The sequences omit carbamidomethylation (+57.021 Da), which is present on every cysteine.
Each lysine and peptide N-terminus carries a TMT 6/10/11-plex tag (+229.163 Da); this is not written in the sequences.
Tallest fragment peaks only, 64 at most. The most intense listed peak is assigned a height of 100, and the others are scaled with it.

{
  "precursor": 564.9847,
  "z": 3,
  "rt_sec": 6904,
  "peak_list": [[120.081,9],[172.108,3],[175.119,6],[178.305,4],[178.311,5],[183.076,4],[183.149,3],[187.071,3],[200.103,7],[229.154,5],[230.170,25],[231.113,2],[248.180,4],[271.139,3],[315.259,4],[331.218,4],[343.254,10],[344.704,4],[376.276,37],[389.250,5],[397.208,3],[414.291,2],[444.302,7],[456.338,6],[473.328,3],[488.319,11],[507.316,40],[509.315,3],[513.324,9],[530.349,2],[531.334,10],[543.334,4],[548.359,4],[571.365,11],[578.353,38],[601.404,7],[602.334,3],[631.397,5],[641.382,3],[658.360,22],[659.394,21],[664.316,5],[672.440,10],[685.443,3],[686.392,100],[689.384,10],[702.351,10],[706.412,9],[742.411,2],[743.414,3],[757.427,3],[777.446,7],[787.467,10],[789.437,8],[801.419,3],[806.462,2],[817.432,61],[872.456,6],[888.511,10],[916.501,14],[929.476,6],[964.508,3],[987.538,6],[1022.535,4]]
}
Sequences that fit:
#1 LIDDMVAQAMK (high)
PTMs: only the fixed ones
Calculated monoisotopic mass: 1691.9356 Da
Precursor mass error: -2.0 ppm
Share of listed intensity explained: 63%
Bonds covered: 10 of 10
Source protein: Isocitrate dehydrogenase [NADP] cytoplasmic (Idh1, O88844)
Organism: Mus musculus
Neutral mass: 1691.932 Da
Stretches of unproven order: none
Fragment ions: 376.276 is y1, 507.316 is y2, 578.353 is y3, 706.412 is y4, 777.446 is y5, 343.254 is b1, 456.338 is b2, 571.365 is b3, 686.392 is b4, 817.432 is b5, 916.501 is b6, 987.538 is b7, 689.384 is y4-NH3, 315.259 is a1, 789.437 is a5, 888.511 is a6, 172.108 is internal AQ-CO, 200.103 is internal AQ, 271.139 is internal AQA, 230.170 is cleaved tag

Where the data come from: Origin (species): Mus musculus. Sample details: material: jejunal tissue. The protein sample was treated with trypsin for digestion. Fragment spectra were generated by HCD and measured on Orbitrap Fusion Lumos.